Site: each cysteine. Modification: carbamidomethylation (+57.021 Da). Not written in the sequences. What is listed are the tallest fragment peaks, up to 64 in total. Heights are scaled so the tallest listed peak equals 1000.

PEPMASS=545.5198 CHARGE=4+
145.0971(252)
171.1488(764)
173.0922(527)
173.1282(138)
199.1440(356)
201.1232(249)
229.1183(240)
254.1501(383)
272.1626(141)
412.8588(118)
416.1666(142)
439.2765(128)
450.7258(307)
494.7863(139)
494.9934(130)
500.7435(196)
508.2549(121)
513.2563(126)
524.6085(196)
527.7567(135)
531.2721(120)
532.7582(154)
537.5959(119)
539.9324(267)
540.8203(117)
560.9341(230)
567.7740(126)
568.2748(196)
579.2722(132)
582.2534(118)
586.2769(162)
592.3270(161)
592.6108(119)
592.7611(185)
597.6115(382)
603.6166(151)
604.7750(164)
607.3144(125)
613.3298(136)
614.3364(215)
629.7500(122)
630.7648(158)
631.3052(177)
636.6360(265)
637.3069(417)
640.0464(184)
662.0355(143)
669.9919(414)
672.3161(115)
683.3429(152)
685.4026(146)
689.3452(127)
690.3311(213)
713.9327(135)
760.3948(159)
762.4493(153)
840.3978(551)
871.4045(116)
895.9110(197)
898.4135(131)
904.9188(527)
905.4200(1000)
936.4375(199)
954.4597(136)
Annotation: 613.33 (y5+) | 450.73 (y8++) | 567.77 (y10++) | 840.40 (y14++) | 904.92 (y15++) | 603.62 (y15+++) | 954.46 (y16++) | 636.64 (y16+++) | 527.76 (y18++++) | 173.09 (b2+) | 272.16 (b3+) | 895.91 (y15-H2O++) | 254.15 (b3-H2O+) | 631.31 (b11-H2O++) | 145.10 (a2+) | 905.42 (y15++ isotope)
Top candidate: ATVVESSEK[GG]AYSEAHEISK
Confidence in the match: 60%
Other possibilities: ATVVESSEKAYSEAHEISK[GG], 25%
Too few site-determining ions to place the modification firmly.
Organism: Homo sapiens

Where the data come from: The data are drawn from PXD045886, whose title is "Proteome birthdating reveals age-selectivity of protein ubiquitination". The origin of the sample is Homo sapiens. The study develops proteome birthdating, which barcodes proteins by their time of synthesis with NeuCode isotopic lysine labels, to measure turnover and the age distribution of ubiquitinated proteins in human cells. These two runs are vehicle (DMSO) treated replicates. Digestion was done with trypsin. MS instrument: Orbitrap Fusion Lumos | fragmentation: HCD.